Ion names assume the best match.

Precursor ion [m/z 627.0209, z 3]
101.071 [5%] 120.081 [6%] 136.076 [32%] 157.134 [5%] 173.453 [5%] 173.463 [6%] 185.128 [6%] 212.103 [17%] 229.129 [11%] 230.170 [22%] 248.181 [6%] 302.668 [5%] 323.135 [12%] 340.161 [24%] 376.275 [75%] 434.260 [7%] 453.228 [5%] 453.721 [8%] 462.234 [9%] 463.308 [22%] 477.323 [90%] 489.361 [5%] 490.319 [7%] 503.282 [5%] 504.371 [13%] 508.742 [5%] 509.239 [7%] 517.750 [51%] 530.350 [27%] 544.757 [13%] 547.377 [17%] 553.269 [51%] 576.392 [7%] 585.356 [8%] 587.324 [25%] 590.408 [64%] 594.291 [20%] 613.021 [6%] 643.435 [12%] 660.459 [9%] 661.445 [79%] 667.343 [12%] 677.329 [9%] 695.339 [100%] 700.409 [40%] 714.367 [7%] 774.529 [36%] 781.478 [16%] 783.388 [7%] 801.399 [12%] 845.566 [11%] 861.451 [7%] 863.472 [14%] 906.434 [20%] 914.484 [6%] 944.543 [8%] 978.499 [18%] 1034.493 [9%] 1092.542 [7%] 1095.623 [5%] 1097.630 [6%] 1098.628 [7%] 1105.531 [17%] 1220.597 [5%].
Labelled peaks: y(1) 376.275 | y(2) 477.323 | y(3) 590.408 | y(4) 661.445 | y(5) 774.529 | y(6) 845.566 | b(2) 434.260 | b(3) 594.291 | b(4) 695.339 | b(6) 906.434 | b(7) 1034.493 | b(8) 1105.531 | y(4)-H2O 643.435 | b(4)-H2O 677.329 | a(4) 667.343 | internal-AL-CO 157.134 | internal-AL 185.128 | internal-PN 212.103 | internal-PNQ 340.161 | imm(Q) 101.071 | imm(F) 120.081 | tag ion 230.170
Interpretation: [TMT6plex]-GFC[Carbamidomethyl]TPNQALAITK[TMT6plex] - 99%
Formula: C78[13C]8H141N19[15N]2O23S
Monoisotopic mass: 1878.0439 Da
Mass error: -1.6 ppm
Share of listed intensity explained: 54%
Protein's organism: Homo sapiens
Residues whose order the peaks leave open: G1-F2, P5-N6

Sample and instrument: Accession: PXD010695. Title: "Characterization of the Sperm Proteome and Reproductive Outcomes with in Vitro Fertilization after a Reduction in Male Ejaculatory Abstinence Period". The sample derives from Homo sapiens. Sample details: material: sperm from semen; clinical group: normal. Proteolysis was carried out with trypsin. Data were collected with HCD fragmentation on Orbitrap Fusion.